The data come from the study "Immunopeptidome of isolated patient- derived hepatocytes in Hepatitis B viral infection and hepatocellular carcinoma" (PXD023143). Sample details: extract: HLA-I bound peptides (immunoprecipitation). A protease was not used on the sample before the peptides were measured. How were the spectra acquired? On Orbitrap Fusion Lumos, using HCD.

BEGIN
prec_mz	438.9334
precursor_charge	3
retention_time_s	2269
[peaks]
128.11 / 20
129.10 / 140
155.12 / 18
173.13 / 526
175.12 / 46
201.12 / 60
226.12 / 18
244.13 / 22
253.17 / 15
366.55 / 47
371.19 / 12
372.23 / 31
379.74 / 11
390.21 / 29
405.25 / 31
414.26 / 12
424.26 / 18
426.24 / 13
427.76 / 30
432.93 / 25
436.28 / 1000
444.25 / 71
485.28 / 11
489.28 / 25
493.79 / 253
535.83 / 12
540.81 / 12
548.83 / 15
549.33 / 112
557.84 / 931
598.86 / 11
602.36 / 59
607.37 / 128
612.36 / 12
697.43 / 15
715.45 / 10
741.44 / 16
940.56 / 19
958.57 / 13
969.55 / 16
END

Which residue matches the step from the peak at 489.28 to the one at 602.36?
A residue mass of 113.08, that of leucine or isoleucine (L/I), matches the observed gap of 113.08.

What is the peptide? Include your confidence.
TVKDLRLVTNR (confidence 99%)

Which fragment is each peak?
436.28 (y7^2); 557.84 (y9^2); 173.13 (a2); 493.79 (y8^2); 607.37 (y10^2); 549.33 (y9-17^2); 444.25 (b4); 201.12 (b2); 602.36 (y5); 175.12 (y1); 405.25 (b7-17^2); 372.23 (y9^3); 427.76 (y7-17^2); 390.21 (y3); 432.93 (prec-18^3); 489.28 (y4); 244.13 (int KD); 969.55 (y8-17); 741.44 (y6-17); 548.83 (y9-18^2); 426.24 (b4-18); 485.28 (y8-17^2); 379.74 (y6^2); 598.86 (y10-17^2)